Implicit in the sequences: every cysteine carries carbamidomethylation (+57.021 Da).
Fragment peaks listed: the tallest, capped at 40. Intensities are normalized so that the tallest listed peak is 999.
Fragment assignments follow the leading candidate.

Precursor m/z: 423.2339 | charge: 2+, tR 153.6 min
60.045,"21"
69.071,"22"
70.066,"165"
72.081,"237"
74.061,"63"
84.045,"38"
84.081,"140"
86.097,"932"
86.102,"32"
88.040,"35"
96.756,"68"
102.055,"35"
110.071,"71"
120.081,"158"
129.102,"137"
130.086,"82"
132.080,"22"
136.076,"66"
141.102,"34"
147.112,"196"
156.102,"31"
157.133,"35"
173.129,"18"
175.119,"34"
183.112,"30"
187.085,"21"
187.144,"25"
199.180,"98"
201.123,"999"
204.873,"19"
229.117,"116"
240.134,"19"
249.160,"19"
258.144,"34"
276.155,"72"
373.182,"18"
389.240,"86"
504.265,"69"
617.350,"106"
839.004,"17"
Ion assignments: y1 +K = 147.112; y2 +E = 276.155; y3 +I = 389.240; y4 +D = 504.265; y5 +I = 617.350; b2 +DI = 229.117; y1-H2O = 129.102; y1-NH3 = 130.086; y2-H2O = 258.144; a1 = 88.040; a2 = 201.123; E-H2O immonium = 84.045; K-NH3 immonium = 84.081; L/I immonium = 86.097; E immonium = 102.055
Shortlist: {"DIIDIEK": 0.99}
Molecular formula: C37H64N8O14
Calculated mass: 844.4542 Da
Precursor mass error: -1.1 ppm
Matched intensity: 70%
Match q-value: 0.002
From protein: CARD domain-containing protein (TRIADDRAFT_59577, B3S616)
Location: 41-47
Observed mass: 844.453 Da
Stretches of unproven order: D1-I2

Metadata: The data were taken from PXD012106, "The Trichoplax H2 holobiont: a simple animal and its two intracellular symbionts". This sample is of Trichoplax sp. H2 origin. FASP digestion of pooled Trichoplax (10 or 30 animals), 0.8-3 ug peptide, nanoLC 75 cm C18 column with 460 min gradient, Q Exactive Plus. The sample: material: whole animals. The digest was prepared with trypsin. Frag. method: HCD.